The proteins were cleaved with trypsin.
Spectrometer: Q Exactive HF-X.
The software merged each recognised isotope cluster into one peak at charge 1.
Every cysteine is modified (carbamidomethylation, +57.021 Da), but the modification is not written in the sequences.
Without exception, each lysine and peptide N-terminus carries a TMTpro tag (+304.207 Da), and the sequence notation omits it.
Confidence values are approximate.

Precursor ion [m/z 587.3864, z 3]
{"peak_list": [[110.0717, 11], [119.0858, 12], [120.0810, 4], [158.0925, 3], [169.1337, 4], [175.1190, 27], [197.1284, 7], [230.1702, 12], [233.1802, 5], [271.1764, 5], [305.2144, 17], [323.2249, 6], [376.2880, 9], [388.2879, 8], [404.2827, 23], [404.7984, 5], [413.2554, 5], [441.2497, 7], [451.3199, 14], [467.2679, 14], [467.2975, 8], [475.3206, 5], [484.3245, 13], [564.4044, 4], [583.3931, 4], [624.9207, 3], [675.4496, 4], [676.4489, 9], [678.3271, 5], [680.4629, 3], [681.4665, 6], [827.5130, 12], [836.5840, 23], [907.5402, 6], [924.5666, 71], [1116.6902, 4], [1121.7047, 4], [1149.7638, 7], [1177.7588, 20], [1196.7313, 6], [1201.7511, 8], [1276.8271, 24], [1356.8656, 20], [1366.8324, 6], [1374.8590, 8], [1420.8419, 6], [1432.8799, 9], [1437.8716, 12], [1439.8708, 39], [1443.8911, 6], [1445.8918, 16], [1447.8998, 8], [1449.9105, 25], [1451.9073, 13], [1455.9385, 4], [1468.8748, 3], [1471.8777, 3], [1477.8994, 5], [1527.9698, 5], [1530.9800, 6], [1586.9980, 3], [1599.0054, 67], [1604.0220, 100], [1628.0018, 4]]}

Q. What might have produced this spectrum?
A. VKPPFVPVIR (firm, 99%)

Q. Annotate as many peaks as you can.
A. 120.08 imm F, 158.09 y1-NH3, 175.12 y1, 271.18 y2-NH3, 305.21 tag ion, 376.29 a1, 404.28 b1, 441.25 internal PPFV, 467.30 y4-NH3, 484.32 y4, 583.39 y5, 827.51 y7, 836.58 b2, 907.54 y8-NH3, 924.57 y8, 1149.76 a5, 1177.76 b5, 1276.83 b6, 1356.87 y9

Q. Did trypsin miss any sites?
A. Zero.